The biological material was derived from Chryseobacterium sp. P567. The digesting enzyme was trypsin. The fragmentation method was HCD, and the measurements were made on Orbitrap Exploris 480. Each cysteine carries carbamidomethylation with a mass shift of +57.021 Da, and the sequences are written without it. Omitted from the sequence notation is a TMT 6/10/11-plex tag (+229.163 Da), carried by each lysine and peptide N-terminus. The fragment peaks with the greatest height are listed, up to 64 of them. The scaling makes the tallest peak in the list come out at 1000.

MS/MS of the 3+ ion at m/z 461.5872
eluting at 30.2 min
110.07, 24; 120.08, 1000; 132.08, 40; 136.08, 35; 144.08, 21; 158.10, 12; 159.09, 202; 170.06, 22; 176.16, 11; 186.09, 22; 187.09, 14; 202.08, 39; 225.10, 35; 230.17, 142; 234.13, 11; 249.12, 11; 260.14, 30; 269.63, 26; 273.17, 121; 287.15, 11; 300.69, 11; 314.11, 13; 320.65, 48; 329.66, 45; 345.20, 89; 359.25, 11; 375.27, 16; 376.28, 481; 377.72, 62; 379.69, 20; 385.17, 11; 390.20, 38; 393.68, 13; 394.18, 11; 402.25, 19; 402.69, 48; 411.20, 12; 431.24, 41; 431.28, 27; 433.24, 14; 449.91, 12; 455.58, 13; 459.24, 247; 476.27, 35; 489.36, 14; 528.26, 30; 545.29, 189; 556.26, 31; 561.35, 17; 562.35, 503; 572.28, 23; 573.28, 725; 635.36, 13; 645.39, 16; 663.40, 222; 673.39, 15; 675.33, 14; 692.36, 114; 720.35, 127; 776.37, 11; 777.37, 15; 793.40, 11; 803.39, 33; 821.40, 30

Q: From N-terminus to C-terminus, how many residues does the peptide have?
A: Number of residues: 7.

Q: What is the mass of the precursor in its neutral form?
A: First m/z − 1.00728, then × 3: 1381.740 Da.

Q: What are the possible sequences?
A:
#1 DNNFTWK, high, 99%

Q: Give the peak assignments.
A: y1 at 376.28, y2 at 562.35, y3 at 663.40, b1 at 345.20, b2 at 459.24, b3 at 573.28, b4 at 720.35, b5 at 821.40, y1-17 at 359.25, y2-17^2 at 273.17, y3-18 at 645.39, b3-17 at 556.26, b5-18 at 803.39, a2 at 431.24, a3 at 545.29, a4 at 692.36, a5 at 793.40, precursor-18^3 at 455.58, internal-FT at 249.12, immonium F at 120.08, immonium W at 159.09, intact tag at 230.17